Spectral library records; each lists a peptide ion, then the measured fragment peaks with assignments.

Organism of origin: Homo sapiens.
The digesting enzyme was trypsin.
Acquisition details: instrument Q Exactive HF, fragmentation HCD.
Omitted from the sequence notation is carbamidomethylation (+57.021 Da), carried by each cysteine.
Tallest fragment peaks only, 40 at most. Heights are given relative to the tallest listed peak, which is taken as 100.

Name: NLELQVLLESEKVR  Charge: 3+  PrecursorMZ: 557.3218
120.081	10	?
129.102	14	?
135.080	16	?
136.075	13	?
140.143	12	?
143.118	9	?
145.271	8	?
145.323	15	?
145.370	9	?
155.118	8	?
165.076	14	?
171.149	12	?
175.119	31	y1
183.113	13	?
183.897	8	?
187.144	9	?
199.144	11	?
200.139	52	a2
200.200	29	?
215.140	13	?
225.147	8	?
228.134	13	b2
242.149	12	?
258.243	10	?
258.733	8	?
259.179	8	?
259.202	100	?
277.132	13	?
321.131	55	?
341.192	10	?
413.771	32	?
419.365	12	?
454.029	9	?
503.748	10	?
581.270	35	?
618.353	14	y5
747.395	53	y6
860.473	41	y7
973.560	51	y8
1072.629	12	y9
Chance of being right: 99%

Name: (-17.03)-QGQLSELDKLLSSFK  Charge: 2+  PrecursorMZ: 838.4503
120.081	30	imm F
129.102	31	y1-H2O
130.086	4	y1-NH3
136.076	11	?
145.247	4	?
145.299	11	?
145.346	5	?
147.112	10	y1
173.129	26	internal-LS-CO
175.119	17	?
183.149	4	?
187.145	4	?
201.123	9	internal-LS
225.122	5	?
229.119	7	internal-LD
231.328	5	?
294.182	9	y2
297.120	100	b3
381.215	8	y3
382.211	10	a4
410.206	24	b4
413.768	11	?
468.246	21	y4
479.225	17	b5-H2O
540.445	10	?
581.173	20	?
581.326	10	y5
633.849	8	y11^2+
829.423	7	?
937.531	27	y8
1050.614	23	y9
1179.658	18	y10
1266.696	28	y11
Chance of being right: 99%